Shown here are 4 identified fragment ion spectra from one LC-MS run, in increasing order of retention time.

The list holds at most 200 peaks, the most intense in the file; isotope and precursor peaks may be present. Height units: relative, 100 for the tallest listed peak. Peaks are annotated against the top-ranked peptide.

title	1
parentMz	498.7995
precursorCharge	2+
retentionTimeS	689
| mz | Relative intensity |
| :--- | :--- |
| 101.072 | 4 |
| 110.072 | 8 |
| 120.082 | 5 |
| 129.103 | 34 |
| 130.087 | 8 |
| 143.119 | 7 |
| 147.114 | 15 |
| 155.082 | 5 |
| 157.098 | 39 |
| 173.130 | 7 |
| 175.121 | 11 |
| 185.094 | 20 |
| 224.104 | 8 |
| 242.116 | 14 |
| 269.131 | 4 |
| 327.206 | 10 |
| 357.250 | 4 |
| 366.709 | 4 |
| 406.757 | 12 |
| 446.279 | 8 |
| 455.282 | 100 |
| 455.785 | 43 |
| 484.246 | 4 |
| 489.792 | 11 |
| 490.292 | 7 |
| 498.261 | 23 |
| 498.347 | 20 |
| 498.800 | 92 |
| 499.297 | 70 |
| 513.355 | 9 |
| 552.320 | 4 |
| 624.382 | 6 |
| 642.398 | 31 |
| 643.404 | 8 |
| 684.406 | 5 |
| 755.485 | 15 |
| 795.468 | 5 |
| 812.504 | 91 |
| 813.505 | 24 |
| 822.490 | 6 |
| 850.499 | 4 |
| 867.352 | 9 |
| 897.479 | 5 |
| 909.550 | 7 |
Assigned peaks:
mz,ion
455.28,y8(2+)
498.80,prec(2+)
812.50,y7
455.79,y8(2+) 13C
157.10,a2
129.10,y1-H2O
642.40,y5
813.51,y7 13C
185.09,b2
755.49,y6
147.11,y1
242.12,b3
406.76,y7(2+)
489.79,prec-H2O(2+)
513.36,y4
224.10,b3-H2O
130.09,y1-NH3
643.40,y5 13C
446.28,y8-H2O(2+)
909.55,y8
490.29,prec-H2O(2+) 13C
624.38,y5-H2O
795.47,y7-NH3
155.08,PG internal
484.25,b5
357.25,y3
Best match: SPGIERPLK
Confidence: 0.99
Elemental formula: C44H77N13O13; Intensity explained: 75%; Cleavages seen: 7 of 8; Termini: one end was not made by the enzyme; Order taken from the database: P7-L8

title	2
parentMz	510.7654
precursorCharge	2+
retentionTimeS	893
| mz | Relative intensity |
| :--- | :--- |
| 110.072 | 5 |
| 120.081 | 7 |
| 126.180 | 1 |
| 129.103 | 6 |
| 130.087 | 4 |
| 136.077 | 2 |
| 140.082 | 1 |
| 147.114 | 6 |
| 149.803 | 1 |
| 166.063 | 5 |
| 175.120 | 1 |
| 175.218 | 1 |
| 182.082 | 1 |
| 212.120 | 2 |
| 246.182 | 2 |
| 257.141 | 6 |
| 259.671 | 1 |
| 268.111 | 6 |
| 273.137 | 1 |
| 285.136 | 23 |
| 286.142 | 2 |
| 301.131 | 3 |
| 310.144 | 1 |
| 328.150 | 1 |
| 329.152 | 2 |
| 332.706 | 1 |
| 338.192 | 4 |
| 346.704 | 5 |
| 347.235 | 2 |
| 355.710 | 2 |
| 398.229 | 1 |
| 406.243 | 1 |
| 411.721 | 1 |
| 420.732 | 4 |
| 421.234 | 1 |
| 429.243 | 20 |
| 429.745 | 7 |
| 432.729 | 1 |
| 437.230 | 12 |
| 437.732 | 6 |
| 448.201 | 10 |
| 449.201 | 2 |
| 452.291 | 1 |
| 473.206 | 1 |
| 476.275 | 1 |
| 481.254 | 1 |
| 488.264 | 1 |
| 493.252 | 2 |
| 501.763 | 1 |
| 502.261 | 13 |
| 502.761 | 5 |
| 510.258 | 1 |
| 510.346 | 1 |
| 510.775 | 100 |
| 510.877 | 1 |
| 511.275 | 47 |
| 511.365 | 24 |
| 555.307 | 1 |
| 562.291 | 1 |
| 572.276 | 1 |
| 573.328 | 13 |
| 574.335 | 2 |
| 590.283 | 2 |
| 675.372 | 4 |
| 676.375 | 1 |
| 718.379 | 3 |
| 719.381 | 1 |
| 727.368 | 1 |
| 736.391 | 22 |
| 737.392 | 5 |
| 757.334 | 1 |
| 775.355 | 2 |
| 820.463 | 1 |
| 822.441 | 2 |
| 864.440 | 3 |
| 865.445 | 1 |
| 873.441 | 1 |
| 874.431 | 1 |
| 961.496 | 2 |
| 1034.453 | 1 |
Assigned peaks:
mz,ion
285.14,b2
736.39,y6
573.33,y5
437.23,y7(2+)
448.20,b3
120.08,immonium F
129.10,y1-H2O
147.11,y1
437.73,y7(2+) 13C
257.14,a2
110.07,immonium H
737.39,y6 13C
130.09,y1-NH3
301.13,HY internal
718.38,y6-H2O
286.14,b2 13C
574.34,y5 13C
347.24,y3
246.18,y2
136.08,immonium Y
449.20,b3 13C
775.36,b6
328.15,PET internal
310.14,PET-H2O internal
273.14,HY-CO internal
757.33,b6-H2O
476.28,y4
501.76,prec-H2O(2+)
719.38,y6-H2O 13C
Best match: FHYPETVK
Confidence: 0.99
Elemental formula: C49H69N11O13; Intensity explained: 34%; Cleavages seen: 7 of 7; Termini: one end was not made by the enzyme; Order taken from the database: none

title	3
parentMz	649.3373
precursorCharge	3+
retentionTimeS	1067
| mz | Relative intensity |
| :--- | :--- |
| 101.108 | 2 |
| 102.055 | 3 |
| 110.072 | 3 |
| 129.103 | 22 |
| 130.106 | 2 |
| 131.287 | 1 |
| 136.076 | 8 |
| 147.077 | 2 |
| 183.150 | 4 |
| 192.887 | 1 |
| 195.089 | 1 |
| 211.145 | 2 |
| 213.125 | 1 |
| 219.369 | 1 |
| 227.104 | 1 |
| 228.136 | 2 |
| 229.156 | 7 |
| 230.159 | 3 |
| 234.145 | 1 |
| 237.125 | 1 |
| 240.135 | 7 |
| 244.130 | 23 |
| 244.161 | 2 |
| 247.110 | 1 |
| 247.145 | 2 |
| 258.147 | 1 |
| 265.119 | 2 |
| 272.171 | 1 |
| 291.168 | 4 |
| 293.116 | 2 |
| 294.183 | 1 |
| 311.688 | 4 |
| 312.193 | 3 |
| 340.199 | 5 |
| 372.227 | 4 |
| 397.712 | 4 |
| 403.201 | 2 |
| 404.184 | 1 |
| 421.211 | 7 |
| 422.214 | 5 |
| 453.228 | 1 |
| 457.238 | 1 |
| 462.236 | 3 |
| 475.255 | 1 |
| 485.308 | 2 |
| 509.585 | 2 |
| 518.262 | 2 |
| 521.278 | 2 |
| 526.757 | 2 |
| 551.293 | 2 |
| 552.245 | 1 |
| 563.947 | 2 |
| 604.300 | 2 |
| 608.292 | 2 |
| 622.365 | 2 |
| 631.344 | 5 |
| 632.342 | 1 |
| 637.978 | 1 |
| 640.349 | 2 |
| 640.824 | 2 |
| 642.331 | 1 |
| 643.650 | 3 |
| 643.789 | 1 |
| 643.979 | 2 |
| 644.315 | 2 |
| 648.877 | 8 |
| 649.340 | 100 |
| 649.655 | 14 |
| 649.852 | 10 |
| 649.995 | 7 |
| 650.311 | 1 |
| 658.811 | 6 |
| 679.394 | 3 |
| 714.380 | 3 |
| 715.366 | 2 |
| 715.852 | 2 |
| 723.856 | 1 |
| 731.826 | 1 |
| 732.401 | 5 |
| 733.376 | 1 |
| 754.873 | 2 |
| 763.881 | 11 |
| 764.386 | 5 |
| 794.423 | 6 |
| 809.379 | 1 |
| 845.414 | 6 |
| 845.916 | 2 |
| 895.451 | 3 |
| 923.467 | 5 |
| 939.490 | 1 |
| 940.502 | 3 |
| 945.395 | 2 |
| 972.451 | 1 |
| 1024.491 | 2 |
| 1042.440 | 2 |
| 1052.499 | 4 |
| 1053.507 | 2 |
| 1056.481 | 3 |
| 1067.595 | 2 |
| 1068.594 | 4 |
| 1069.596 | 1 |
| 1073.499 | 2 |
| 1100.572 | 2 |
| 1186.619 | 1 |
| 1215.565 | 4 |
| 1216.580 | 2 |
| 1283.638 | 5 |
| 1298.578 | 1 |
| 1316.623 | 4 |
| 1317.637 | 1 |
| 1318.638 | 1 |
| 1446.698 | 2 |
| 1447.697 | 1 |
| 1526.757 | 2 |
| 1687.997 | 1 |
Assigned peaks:
mz,ion
244.13,y2
136.08,immonium Y
421.21,b3
240.14,b2-H2O
732.40,b6
631.34,b5
422.21,NGHL internal
340.20,y6(2+)
311.69,y5(2+)
372.23,y3
714.38,b6-H2O
110.07,immonium H
312.19,PIT internal
102.06,immonium E
895.45,b7
643.65,prec-NH3(3+)
679.39,y6
485.31,y4
715.37,b6-NH3
1024.49,b8
101.11,a1
403.20,b3-H2O
643.98,prec-NH3(3+) 13C
518.26,b4
604.30,PITYE internal
622.37,y5
754.87,y13-NH3(2+)
644.32,prec-NH3(3+) 13C2
147.08,y1
453.23,y8-NH3(2+)
294.18,PIT-H2O internal
404.18,b3-NH3
227.10,y2-NH3
1298.58,y11-NH3
475.26,YPIT internal
258.15,b2
Best match: KEYPITYEENGHLKPQ
Confidence: 0.90
Elemental formula: C88H132N22O28; Intensity explained: 27%; Cleavages seen: 13 of 15; Termini: one end was not made by the enzyme; Order taken from the database: K1-E2, E9-N10

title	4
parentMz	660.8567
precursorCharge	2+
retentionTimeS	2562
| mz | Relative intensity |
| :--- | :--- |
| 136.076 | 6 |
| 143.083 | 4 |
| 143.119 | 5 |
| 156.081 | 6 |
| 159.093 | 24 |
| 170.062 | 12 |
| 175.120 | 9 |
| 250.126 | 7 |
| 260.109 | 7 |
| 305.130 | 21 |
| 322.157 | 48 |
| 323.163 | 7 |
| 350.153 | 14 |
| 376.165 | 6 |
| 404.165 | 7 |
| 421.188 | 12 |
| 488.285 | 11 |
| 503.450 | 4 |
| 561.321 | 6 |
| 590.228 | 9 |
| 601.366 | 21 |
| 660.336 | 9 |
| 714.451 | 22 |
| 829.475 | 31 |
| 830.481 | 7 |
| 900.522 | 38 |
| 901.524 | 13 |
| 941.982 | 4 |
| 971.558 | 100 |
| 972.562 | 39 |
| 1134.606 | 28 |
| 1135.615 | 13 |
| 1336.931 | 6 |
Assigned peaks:
mz,ion
971.56,y9
322.16,a2
972.56,y9 13C
900.52,y8
829.48,y7
1134.61,y10
159.09,immonium W
714.45,y6
601.37,y5
350.15,b2
1135.62,y10 13C
901.52,y8 13C
421.19,b3
488.29,y4
175.12,y1
830.48,y7 13C
323.16,a2 13C
136.08,immonium Y
143.08,AA internal
Best match: WYAADIIEAIR
Confidence: 0.99
Elemental formula: C62H93N15O17; Intensity explained: 80%; Cleavages seen: 8 of 10; Termini: one end was not made by the enzyme; Order taken from the database: E8-I10

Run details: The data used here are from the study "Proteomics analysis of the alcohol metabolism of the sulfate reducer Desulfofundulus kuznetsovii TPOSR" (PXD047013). The sample material stems from Desulfofundulus sp. TPOSR. Protease for the digest: trypsin. Which instrument and fragmentation? Orbitrap Exploris 480 and HCD.